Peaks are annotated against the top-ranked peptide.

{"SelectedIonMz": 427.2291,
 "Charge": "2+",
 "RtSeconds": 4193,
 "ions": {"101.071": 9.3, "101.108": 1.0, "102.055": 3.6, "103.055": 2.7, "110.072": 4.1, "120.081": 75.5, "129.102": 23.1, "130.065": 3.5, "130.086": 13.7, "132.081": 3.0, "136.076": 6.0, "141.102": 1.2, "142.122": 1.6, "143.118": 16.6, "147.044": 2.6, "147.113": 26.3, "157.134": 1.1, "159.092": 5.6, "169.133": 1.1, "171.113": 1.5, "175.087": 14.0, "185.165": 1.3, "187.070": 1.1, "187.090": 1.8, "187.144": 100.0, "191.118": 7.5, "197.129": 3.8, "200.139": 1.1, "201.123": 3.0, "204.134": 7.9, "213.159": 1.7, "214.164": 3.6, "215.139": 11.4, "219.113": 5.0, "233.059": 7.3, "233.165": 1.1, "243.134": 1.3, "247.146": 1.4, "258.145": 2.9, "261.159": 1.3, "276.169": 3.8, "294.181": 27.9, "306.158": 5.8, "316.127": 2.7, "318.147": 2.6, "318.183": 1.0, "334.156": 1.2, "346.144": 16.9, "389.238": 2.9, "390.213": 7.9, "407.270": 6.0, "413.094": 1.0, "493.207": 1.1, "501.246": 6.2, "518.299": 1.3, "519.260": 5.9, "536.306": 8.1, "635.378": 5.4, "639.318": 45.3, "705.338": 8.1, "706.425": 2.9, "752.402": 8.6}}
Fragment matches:
147.113 → y1 +K
294.181 → y2 +F
407.270 → y3 +I
536.306 → y4 +E
639.318 → y5 +C
752.402 → y6 +L
215.139 → b2 +TL
318.147 → b3 +C
129.102 → y1-H2O
130.086 → y1-NH3
276.169 → y2-H2O
518.299 → y4-H2O
197.129 → b2-H2O
187.144 → a2
233.059 → int(CE)
233.165 → int(IF-CO)
243.134 → int(EI)
261.159 → int(IF)
346.144 → int(LCE)
101.108 → imm. K
102.055 → imm. E
120.081 → imm. F
Hits:
* TLCEIFK (high, 99%)
Modifications: none
Monoisotopic mass: 852.4415 Da
Intensity explained: 70%
Bond coverage: 6 of 6
Protein's organism: Mus musculus

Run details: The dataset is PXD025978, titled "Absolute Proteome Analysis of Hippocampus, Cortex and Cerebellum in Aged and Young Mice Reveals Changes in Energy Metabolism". The sample analysed here came from Mus musculus. The sample: strain: C57BL/10J; extract: SDS lysate, MED FASP LysC and trypsin digest. Digestion protease: trypsin. Mass spectrometer Q Exactive HF, fragmentation HCD.